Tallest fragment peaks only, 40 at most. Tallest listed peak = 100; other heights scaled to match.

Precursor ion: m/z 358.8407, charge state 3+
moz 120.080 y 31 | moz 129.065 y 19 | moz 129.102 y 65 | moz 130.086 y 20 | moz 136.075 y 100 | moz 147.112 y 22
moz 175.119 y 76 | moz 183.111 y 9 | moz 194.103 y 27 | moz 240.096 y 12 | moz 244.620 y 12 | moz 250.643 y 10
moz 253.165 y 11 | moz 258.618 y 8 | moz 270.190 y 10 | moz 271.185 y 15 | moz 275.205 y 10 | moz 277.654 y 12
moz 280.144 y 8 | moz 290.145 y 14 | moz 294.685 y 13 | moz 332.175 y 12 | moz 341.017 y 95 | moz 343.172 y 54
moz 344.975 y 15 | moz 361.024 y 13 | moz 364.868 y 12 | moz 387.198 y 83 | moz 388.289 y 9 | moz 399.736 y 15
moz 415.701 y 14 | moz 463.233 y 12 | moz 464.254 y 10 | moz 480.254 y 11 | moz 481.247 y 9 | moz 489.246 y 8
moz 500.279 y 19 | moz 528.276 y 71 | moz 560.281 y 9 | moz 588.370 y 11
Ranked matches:
1. PEGGAYLPDR	90%
Mods: none; Chemical formula: C47H71N13O16; Calculated monoisotopic mass: 1073.5142 Da; Matched intensity: 36%; Cleavages seen: 6 of 9; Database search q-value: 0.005; Cleavage: one end was not made by the enzyme; Residues the ladder does not order: E2-A5
Ion assignments:
136.08	imm. Y
175.12	y1
194.10	y3(2+)
250.64	y4(2+)
290.15	y2
332.18	y5(2+)
387.20	y3
489.25	y9(2+)
500.28	y4

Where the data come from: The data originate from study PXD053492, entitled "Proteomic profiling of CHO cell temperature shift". The specimen is from Cricetulus griseus. Sample conditions: strain: CHO-K1 (monoclonal antibody producing); material: cells; medium: SFM-II; treatment: 37 °C (no shift). Digestion of the proteins employed trypsin. Fragmentation by HCD; spectra measured on Orbitrap Eclipse.